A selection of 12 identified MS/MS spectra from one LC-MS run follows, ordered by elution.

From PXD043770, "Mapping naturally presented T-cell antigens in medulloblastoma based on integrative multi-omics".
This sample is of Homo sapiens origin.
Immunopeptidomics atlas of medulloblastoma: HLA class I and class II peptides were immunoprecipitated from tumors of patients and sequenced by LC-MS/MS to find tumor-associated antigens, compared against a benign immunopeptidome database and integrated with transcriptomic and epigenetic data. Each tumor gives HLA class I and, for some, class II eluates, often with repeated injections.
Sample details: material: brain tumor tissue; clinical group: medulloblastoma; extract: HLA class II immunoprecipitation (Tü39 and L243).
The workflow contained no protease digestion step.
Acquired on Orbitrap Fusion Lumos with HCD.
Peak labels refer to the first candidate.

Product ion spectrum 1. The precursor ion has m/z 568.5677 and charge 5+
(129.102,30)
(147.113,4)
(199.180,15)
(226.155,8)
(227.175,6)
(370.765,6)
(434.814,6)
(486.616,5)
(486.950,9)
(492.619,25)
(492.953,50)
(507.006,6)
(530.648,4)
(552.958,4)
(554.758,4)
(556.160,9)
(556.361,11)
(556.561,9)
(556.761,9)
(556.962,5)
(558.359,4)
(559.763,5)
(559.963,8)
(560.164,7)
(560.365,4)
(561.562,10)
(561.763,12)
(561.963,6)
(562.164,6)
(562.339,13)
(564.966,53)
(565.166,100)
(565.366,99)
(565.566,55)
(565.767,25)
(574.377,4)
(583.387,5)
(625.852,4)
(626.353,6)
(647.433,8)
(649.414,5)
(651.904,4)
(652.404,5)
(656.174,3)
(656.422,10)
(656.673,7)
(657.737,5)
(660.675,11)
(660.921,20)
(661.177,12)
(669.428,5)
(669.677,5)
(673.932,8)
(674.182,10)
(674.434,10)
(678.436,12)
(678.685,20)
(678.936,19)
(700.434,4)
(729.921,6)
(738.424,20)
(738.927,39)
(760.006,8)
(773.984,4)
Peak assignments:
  147.113 y_1 +K
  583.387 y_9^2
  647.433 y_10^2 +K
  760.006 y_12^2 +PK
  507.006 y_12^3
  574.377 y_14^3 +TT
  657.737 y_16^3 +SY
  700.434 y_17^3 +K
  370.765 b_6^2
  434.814 b_7^2 +K
  129.102 y_1-H2O
  651.904 b_11-H2O^2
  652.404 b_11-NH3^2
  564.966 precursor-H2O^5
  565.166 precursor-NH3^5
  565.366 precursor-NH3^5 13C
  565.566 precursor-NH3^5 13C2
  565.767 precursor-NH3^5 13C3
Shortlist:
#1 AKKRKKKSYTTPKKNKHKRKKVK (0.90)
Modifications: none; Precursor error: -0.4 ppm; Explained intensity: 47%; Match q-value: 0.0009

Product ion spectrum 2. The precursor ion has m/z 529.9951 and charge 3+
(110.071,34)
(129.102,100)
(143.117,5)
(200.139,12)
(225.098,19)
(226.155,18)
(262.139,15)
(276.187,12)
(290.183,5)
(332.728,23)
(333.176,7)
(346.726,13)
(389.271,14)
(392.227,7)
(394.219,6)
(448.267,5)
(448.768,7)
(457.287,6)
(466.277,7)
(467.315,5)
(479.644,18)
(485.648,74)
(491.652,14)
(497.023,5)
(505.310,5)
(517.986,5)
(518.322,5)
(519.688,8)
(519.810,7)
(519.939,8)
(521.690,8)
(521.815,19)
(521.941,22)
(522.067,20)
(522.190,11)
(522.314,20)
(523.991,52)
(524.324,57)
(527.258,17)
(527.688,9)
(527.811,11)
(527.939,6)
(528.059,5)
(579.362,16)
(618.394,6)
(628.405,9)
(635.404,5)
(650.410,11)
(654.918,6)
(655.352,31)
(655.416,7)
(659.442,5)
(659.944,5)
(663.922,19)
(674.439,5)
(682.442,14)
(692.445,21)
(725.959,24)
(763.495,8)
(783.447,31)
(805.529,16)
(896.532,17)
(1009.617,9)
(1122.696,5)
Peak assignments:
  262.139 y_2 +KD
  333.176 y_3 +A
  527.258 y_5 +GH
  655.352 y_6 +K
  783.447 y_7 +K
  392.227 y_7^2
  896.532 y_8 +I
  448.768 y_8^2
  1009.617 y_9 +I
  505.310 y_9^2
  1122.696 y_10 +I
  618.394 y_11^2 +I
  682.442 y_12^2 +K
  725.959 y_13^2 +S
  225.098 b_2 +HS
  466.277 b_4 +KI
  579.362 b_5 +I
  290.183 b_5^2
  692.445 b_6 +I
  346.726 b_6^2
  805.529 b_7 +I
  467.315 b_8^2 +K
  628.405 b_11^2 +KGH
  663.922 b_12^2 +A
  448.267 b_4-H2O
  674.439 b_6-H2O
  654.918 b_12-H2O^2
  523.991 precursor-H2O^3
  200.139 AK internal
  394.219 KGHA internal
  110.071 imm(H)
  524.324 precursor-H2O^3 13C
  655.416 b_12-H2O^2 13C
Shortlist:
#1 HSKIIIIKKGHAKD (0.99)
Modifications: none; Precursor error: +0.9 ppm; Explained intensity: 51%; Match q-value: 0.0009

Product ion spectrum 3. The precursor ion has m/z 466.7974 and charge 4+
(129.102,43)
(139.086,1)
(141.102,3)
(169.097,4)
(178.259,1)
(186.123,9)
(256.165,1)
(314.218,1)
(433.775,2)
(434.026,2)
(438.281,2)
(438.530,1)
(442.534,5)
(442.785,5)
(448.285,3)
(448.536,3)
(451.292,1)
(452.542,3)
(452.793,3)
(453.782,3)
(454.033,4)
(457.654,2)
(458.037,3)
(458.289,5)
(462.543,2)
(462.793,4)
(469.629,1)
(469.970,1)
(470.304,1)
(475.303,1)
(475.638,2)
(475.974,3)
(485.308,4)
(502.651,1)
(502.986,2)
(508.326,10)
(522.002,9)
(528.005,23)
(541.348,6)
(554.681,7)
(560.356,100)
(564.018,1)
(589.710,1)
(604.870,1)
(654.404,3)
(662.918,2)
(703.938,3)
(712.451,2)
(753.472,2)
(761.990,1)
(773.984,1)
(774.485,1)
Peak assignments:
  662.918 y_11^2
  712.451 y_12^2 +V
  475.303 y_12^3
  761.990 y_13^2 +V
  508.326 y_13^3
  541.348 y_14^3 +V
  560.356 y_15^3 +G
  452.542 y_16^4 +K
  186.123 b_2 +GK
  604.870 y_10-NH3^2
  654.404 y_11-NH3^2
  703.938 y_12-NH3^2
  753.472 y_13-NH3^2
  169.097 b_2-NH3
  462.543 precursor-NH3^4
  256.165 GVV internal
  452.793 y_16^4 13C
  462.793 precursor-NH3^4 13C
  475.638 y_12^3 13C
  475.974 y_12^3 13C2
Shortlist:
#1 GKGVVVVIKRRSGQRKP (0.90)
Modifications: none; Precursor error: -2.0 ppm; Explained intensity: 53%; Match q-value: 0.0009

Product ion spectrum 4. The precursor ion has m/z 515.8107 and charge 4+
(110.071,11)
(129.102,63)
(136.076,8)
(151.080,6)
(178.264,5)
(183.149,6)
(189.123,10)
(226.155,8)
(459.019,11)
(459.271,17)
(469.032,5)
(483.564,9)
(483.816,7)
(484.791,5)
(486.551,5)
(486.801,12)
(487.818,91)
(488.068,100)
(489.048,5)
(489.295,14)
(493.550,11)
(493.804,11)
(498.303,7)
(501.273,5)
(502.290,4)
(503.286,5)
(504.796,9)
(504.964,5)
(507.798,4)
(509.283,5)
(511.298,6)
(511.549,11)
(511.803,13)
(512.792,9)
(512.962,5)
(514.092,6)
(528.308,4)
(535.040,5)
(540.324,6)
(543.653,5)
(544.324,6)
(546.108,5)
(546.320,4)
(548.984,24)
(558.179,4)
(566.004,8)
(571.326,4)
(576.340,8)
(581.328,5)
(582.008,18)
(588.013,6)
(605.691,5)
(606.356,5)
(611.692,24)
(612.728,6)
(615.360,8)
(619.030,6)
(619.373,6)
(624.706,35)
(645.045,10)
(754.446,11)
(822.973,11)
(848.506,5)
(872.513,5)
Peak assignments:
  189.123 y_2 +VA
  848.506 y_17^2
  566.004 y_17^3
  611.692 y_18^3 +H
  459.019 y_18^4
  509.283 b_5
  872.513 b_17^2
  582.008 b_17^3
  624.706 b_18^3 +K
  544.324 b_11-H2O^2
  511.549 precursor-NH3^4
  110.071 imm(H)
  459.271 y_18^4 13C
  511.803 precursor-NH3^4 13C
Shortlist:
#1 KVHGSLARAGKVRGQTPKVA (0.90)
Modifications: none; Precursor error: +0.5 ppm; Explained intensity: 23%; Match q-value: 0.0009

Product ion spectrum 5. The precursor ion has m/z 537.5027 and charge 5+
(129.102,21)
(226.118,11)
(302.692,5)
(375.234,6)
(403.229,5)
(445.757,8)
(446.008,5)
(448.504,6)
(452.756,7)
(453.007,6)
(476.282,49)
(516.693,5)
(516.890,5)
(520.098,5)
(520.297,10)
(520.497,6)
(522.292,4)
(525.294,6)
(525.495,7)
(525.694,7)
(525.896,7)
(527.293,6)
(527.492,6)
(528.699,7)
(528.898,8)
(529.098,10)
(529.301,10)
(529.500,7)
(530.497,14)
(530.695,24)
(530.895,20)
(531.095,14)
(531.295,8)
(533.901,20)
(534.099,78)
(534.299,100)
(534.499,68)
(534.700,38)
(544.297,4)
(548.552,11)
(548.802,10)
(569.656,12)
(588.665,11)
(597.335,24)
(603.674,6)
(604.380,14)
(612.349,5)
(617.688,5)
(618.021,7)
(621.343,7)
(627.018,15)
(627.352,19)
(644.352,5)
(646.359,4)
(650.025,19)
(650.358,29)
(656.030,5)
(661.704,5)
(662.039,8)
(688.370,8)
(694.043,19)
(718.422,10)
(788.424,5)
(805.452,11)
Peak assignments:
  375.234 y_3 +RLS
  476.282 y_4 +T
  604.380 y_5 +K
  302.692 y_5^2
  718.422 y_6 +N
  805.452 y_7 +S
  403.229 y_7^2
  569.656 b_13^3
  627.018 b_15^3 +TA
  656.030 b_16^3 +S
  694.043 b_17^3 +N
  788.424 y_7-NH3
  533.901 precursor-H2O^5
  534.099 precursor-NH3^5
  534.299 precursor-NH3^5 13C
  534.499 precursor-NH3^5 13C2
  534.700 precursor-NH3^5 13C3
  627.352 b_15^3 13C
Shortlist:
#1 VQRLTYRRRLSYNTASNKTRLS (0.90)
Modifications: none; Precursor error: -0.7 ppm; Explained intensity: 53%; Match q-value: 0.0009

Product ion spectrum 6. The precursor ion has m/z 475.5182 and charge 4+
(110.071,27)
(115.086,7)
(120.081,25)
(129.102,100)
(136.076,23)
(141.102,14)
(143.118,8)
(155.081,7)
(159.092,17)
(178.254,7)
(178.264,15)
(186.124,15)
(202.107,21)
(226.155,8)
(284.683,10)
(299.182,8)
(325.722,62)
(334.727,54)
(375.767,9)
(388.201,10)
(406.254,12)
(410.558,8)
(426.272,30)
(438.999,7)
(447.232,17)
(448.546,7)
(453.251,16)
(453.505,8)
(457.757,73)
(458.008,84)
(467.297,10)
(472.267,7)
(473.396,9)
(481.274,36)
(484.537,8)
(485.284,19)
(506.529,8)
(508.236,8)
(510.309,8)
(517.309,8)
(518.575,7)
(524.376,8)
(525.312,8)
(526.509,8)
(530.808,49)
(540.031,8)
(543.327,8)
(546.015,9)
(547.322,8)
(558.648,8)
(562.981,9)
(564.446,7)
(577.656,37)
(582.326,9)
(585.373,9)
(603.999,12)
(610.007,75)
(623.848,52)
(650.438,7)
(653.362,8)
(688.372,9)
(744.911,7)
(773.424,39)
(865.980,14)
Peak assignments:
  481.274 y_9^2
  530.808 y_10^2 +V
  623.848 y_11^2 +W
  688.372 y_12^2 +E
  744.911 y_13^2 +L
  773.424 y_14^2 +G
  558.648 y_15^3 +K
  865.980 y_16^2 +G
  577.656 y_16^3
  610.007 y_17^3 +P
  457.757 y_17^4
  653.362 b_7
  472.267 y_9-H2O^2
  141.102 a_2
  582.326 PGKGLE internal
  159.092 imm(W)
  458.008 y_17^4 13C
Shortlist:
#1 APGKGLEWVGRIKSKTDG (0.99)
Modifications: none; Precursor error: +3.3 ppm; Explained intensity: 43%; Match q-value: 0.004

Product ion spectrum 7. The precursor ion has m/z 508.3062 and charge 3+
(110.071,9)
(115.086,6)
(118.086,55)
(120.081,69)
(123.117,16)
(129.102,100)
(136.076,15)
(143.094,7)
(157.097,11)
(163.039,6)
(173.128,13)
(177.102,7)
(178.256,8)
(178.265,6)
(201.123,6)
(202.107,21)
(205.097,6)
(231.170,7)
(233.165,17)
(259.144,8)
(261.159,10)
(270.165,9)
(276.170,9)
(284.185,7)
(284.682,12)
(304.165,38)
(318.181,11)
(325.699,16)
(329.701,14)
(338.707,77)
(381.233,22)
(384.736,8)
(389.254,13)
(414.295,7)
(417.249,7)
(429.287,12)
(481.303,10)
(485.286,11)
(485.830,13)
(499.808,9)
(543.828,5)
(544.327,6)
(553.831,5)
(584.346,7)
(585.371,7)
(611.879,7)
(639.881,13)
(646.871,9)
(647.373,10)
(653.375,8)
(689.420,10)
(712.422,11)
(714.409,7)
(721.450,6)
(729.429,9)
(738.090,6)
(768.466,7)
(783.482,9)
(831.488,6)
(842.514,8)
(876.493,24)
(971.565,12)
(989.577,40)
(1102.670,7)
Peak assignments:
  118.086 y_1 +V
  231.170 y_2 +I
  831.488 y_8
  553.831 y_10^2 +FK
  712.422 y_13^2 +GFI
  157.097 b_2 +VG
  304.165 b_3 +F
  417.249 b_4 +I
  646.871 b_12^2
  543.828 b_10-H2O^2
  129.102 a_2
  276.170 a_3
  389.254 a_4
  318.181 GFI internal
  120.081 imm(F)
  544.327 b_10-H2O^2 13C
  647.373 b_12^2 13C
Shortlist:
#1 VGFIFKNGKITSIV (0.99)
Modifications: none; Precursor error: +3.2 ppm; Explained intensity: 39%; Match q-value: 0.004

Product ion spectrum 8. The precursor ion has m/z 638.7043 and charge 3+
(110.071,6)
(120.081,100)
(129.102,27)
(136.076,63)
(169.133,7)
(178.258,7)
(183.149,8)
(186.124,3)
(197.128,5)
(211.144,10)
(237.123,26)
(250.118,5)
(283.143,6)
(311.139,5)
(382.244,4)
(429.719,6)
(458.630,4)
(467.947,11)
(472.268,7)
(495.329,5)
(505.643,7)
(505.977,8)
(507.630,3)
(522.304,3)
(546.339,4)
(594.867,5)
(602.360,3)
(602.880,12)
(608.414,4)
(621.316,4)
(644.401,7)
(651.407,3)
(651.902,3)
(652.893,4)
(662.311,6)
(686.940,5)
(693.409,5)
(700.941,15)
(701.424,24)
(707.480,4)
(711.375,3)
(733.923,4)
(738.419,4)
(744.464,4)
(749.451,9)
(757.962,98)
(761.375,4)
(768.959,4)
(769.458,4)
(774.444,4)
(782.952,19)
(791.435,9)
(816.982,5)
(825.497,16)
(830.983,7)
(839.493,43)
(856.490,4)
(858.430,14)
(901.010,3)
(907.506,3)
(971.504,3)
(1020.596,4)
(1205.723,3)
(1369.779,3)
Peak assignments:
  237.123 y_2 +FA
  774.444 y_13^2
  901.010 y_16^2 +PVG
  211.144 b_2 +IP
  495.329 b_5 +VGK
  608.414 b_6 +L
  707.480 b_7 +V
  602.880 b_11^2
  651.407 b_12^2 +P
  700.941 b_13^2 +V
  757.962 b_14^2 +N
  839.493 b_15^2 +Y
  749.451 b_14-NH3^2
  830.983 b_15-NH3^2
  183.149 a_2
  169.133 PV-CO internal
  186.124 GK internal
  197.128 PV internal
  283.143 YF-CO internal
  311.139 YF internal
  382.244 PVGK internal
  120.081 imm(F)
  136.076 imm(Y)
Shortlist:
#1 IPVGKLVLNRNPVNYFA (0.99)
Modifications: none; Precursor error: +1.2 ppm; Explained intensity: 62%; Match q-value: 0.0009

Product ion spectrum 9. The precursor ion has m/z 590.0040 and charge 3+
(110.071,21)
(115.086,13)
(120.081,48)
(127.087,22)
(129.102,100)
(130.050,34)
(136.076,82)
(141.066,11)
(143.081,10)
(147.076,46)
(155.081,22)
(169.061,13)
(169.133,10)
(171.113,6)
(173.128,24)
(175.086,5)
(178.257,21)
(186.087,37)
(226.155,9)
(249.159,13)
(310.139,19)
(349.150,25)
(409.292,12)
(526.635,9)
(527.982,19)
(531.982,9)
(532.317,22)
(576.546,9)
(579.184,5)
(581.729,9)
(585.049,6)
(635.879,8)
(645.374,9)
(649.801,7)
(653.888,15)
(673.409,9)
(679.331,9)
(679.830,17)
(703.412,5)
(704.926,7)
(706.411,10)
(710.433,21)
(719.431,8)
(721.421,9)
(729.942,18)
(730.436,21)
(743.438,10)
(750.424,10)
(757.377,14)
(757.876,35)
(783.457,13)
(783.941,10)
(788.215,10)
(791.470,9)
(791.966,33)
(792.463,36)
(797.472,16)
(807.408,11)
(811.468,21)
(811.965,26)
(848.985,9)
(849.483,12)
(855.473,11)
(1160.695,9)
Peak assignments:
  147.076 y_1 +Q
  310.139 y_2 +Y
  653.888 y_10^2
  710.433 y_11^2 +I
  791.966 y_12^2 +Y
  848.985 y_13^2 +N
  186.087 b_2 +AN
  349.150 b_3 +Y
  703.412 b_6 +IKI
  729.942 b_12^2
  811.468 b_13^2 +Y
  130.050 y_1-NH3
  645.374 y_10-NH3^2
  783.457 y_12-NH3^2
  169.061 b_2-NH3
  721.421 b_12-NH3^2
  136.076 imm(Y)
  792.463 y_12^2 13C
  811.965 b_13^2 13C
  849.483 y_13^2 13C
Shortlist:
#1 ANYIKILRKMLNYQ (0.99)
Modifications: none; Precursor error: +2.0 ppm; Explained intensity: 42%; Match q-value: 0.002

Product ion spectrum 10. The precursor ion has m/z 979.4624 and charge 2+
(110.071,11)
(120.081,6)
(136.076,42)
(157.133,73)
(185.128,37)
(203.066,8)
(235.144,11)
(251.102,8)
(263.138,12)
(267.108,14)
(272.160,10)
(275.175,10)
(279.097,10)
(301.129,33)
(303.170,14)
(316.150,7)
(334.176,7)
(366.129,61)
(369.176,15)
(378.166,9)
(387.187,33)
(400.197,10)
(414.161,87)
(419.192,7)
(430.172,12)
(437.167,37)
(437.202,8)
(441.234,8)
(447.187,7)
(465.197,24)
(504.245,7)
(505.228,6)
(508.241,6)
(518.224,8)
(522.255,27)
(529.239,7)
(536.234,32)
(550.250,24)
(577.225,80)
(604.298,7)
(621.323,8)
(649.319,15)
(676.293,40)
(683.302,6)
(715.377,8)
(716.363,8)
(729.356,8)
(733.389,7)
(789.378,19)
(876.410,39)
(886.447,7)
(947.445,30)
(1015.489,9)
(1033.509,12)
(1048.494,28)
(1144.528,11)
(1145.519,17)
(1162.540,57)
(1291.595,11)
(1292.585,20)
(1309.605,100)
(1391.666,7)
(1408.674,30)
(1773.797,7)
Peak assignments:
  414.161 y_3 +HEE
  577.225 y_4 +Y
  676.293 y_5 +V
  789.378 y_6 +L
  876.410 y_7 +S
  947.445 y_8 +A
  1048.494 y_9 +T
  1162.540 y_10 +N
  1309.605 y_11 +F
  1408.674 y_12 +V
  1773.797 y_15 +SDY
  185.128 b_2 +AI
  272.160 b_3 +S
  387.187 b_4 +D
  550.250 b_5 +Y
  649.319 b_6 +V
  1144.528 y_10-H2O
  1145.519 y_10-NH3
  1291.595 y_11-H2O
  1292.585 y_11-NH3
  369.176 b_4-H2O
  157.133 a_2
  522.255 a_5
  621.323 a_6
  203.066 SD internal
  235.144 YV-CO internal
  251.102 DY-CO internal
  263.138 YV internal
  267.108 HE internal
  279.097 DY internal
  301.129 YH internal
  316.150 ISD internal
  366.129 SDY internal
  378.166 DYV internal
  400.197 VYH internal
  430.172 YHE internal
  465.197 SDYV internal
  529.239 VYHE internal
  110.071 imm(H)
  120.081 imm(F)
  136.076 imm(Y)
Shortlist:
#1 AISDYVFNTASLVYHEE (0.99)
Modifications: none; Precursor error: -0.1 ppm; Explained intensity: 82%; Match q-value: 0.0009

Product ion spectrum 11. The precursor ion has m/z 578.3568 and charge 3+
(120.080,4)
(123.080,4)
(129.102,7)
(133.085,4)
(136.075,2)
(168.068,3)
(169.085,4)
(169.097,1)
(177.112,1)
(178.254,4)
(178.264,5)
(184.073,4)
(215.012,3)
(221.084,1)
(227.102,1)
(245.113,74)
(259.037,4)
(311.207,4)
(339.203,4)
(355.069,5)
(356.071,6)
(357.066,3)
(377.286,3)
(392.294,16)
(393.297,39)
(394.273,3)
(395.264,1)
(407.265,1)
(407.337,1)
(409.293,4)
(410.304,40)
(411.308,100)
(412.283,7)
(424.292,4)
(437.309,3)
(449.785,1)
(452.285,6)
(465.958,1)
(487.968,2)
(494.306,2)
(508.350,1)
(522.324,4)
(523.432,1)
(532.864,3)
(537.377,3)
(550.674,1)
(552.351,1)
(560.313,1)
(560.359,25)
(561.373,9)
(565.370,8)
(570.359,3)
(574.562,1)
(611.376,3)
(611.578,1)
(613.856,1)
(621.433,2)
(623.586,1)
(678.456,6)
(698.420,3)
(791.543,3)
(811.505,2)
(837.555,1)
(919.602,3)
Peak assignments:
  245.113 y_2 +PE
  339.203 b_4
  452.285 b_5 +L
  565.370 b_6 +L
  678.456 b_7 +L
  791.543 b_8 +L
  919.602 b_9 +Q
  227.102 y_2-H2O
  311.207 a_4
  424.292 a_5
  537.377 a_6
  395.264 PALL internal
  508.350 PALLL internal
  621.433 PALLLL internal
Shortlist:
#1 LGPALLLLQKQLSLPE (0.90)
Modifications: none; Precursor error: -0.7 ppm; Explained intensity: 25%; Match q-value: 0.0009

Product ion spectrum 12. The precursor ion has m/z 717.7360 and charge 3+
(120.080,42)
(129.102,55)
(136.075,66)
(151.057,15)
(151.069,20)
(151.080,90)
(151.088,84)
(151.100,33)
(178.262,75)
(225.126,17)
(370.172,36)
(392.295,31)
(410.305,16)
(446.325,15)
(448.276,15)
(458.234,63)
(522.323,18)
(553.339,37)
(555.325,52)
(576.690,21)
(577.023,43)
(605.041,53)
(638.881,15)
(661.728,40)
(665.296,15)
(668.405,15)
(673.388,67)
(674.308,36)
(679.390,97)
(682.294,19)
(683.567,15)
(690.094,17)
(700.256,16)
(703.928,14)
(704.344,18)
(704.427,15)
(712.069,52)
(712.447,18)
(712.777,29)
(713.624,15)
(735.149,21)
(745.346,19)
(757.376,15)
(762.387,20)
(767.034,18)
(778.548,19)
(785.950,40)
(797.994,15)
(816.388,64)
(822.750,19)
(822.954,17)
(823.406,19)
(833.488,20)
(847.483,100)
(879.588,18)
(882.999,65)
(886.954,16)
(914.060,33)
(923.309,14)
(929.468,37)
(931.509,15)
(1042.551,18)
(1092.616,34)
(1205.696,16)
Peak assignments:
  458.234 y_4
  674.308 y_6 +SE
  745.346 y_7 +A
  816.388 y_8 +A
  929.468 y_9 +L
  1042.551 y_10 +L
  555.325 b_10^2
  668.405 b_12^2 +LL
  703.928 b_13^2 +A
  847.483 b_16^2 +ASE
  882.999 b_17^2 +A
  370.172 y_3-NH3
  1092.616 b_10-NH3
  1205.696 b_11-NH3
  704.427 b_13^2 13C
Shortlist:
#1 (ac)-SAALLRRGLELLAASEAPRD (0.90)
Modifications: acetylation on the N-terminus; Precursor error: +2.5 ppm; Explained intensity: 28%; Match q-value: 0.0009